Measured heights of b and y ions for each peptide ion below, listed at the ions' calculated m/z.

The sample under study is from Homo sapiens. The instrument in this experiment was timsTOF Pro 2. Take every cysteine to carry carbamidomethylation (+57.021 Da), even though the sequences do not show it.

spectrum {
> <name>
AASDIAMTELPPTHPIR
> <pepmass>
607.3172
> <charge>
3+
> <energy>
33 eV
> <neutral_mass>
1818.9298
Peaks
261.6610	11 [y4++]
312.1848	18 [y5++]
345.1405	11 [b4]
360.7112	28 [y6++]
385.2558	15 [y3]
409.2376	39 [y7++]
458.2245	11 [b5]
522.3147	14 [y4]
529.2617	8 [b6]
530.3009	8 [y9++]
580.8248	14 [y10++]
623.3624	12 [y5]
646.3450	17 [y11++]
660.3021	7 [b7]
681.8635	9 [y12++]
720.4152	25 [y6]
738.4056	2 [y13++]
795.9191	4 [y14++]
817.4679	100 [y7]
890.3924	3 [b9]
930.5519	9 [y8]
1059.5946	12 [y9]
1160.6422	11 [y10]
1291.6827	6 [y11]
1362.7198	4 [y12]
}

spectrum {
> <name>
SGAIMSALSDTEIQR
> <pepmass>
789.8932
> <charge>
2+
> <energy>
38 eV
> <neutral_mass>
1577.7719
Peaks
303.1775	75 [y2]
329.1819	74 [b4]
416.2616	75 [y3]
460.2224	32 [b5]
545.3042	67 [y4]
547.2545	76 [b6]
618.2916	94 [b7]
646.3519	93 [y5]
731.3756	42 [b8]
761.3788	22 [y6]
818.4077	34 [b9]
848.4108	100 [y7]
961.4949	56 [y8]
1032.5320	98 [y9]
1119.5641	93 [y10]
1250.6045	64 [y11]
}

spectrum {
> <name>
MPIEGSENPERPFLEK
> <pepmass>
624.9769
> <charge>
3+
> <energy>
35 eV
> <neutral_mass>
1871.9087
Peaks
276.1554	100 [y2]
342.1846	27 [b3]
471.2272	14 [b4]
508.2822	51 [y8++]
565.3036	6 [y9++]
620.7850	65 [b11++]
633.3607	53 [y5]
673.3409	38 [y11++]
701.8517	21 [y12++]
766.3730	37 [y13++]
789.4617	25 [y6]
822.9150	7 [y14++]
871.4414	42 [y15++]
1015.5571	15 [y8]
1129.6000	24 [y9]
1258.6426	12 [y10]
1402.6962	22 [y12]
}

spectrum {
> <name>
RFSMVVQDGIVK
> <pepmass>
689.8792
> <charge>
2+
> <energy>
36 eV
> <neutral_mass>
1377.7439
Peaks
359.2653	100 [y3]
416.2867	79 [y4]
522.2493	98 [b4]
621.3177	96 [b5]
659.3723	47 [y6]
720.3862	70 [b6]
758.4407	12 [y7]
848.4447	12 [b7]
963.4717	58 [b8]
1020.4931	94 [b9]
1133.5771	23 [b10]
}

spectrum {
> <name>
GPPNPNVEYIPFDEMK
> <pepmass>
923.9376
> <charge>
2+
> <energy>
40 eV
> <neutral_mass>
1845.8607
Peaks
252.1343	37 [b3]
278.1533	35 [y2]
366.1772	44 [b4]
407.1959	43 [y3]
463.2299	45 [b5]
522.2228	21 [y4]
577.2729	5 [b6]
669.2913	36 [y5]
676.3413	35 [b7]
766.3440	100 [y6]
805.3839	57 [b8]
879.4280	31 [y7]
968.4472	36 [b9]
1042.4915	21 [y8]
1081.5312	29 [b10]
1171.5339	38 [y9]
1178.5841	30 [b11]
1270.6024	5 [y10]
1384.6454	26 [y11]
1440.6794	14 [b13]
1481.6981	14 [y12]
1595.7410	25 [y13]
}

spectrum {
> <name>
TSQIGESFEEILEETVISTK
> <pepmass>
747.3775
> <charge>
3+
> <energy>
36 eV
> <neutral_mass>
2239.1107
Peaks
317.1456	10 [b3]
335.1925	76 [y3]
448.2766	38 [y4]
487.2511	40 [b5]
510.2846	81 [y9++]
566.8266	86 [y10++]
616.2937	69 [b6]
648.3926	52 [y6]
777.4352	46 [y7]
850.3941	60 [b8]
877.4407	9 [y15++]
905.9515	100 [y16++]
906.4778	91 [y8]
979.4367	55 [b9]
1019.5619	25 [y9]
1108.4794	69 [b10]
1132.6460	67 [y10]
1334.6475	49 [b12]
}

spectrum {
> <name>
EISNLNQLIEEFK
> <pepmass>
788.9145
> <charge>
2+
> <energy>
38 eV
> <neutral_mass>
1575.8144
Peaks
294.1812	92 [y2]
330.1660	84 [b3]
444.2089	100 [b4]
552.2664	64 [y4]
557.2930	57 [b5]
665.3505	46 [y5]
778.4345	37 [y6]
906.4931	31 [y7]
912.4785	27 [b8]
1020.5360	57 [y8]
1133.6201	69 [y9]
1154.6052	66 [b10]
1334.6951	30 [y11]
}

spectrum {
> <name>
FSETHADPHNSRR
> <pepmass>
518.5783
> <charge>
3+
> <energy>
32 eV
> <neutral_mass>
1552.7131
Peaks
383.7070	80 [y6++]
476.7390	70 [y8++]
545.2685	51 [y9++]
660.3136	100 [y11++]
673.2940	24 [b6]
881.4337	54 [y7]
}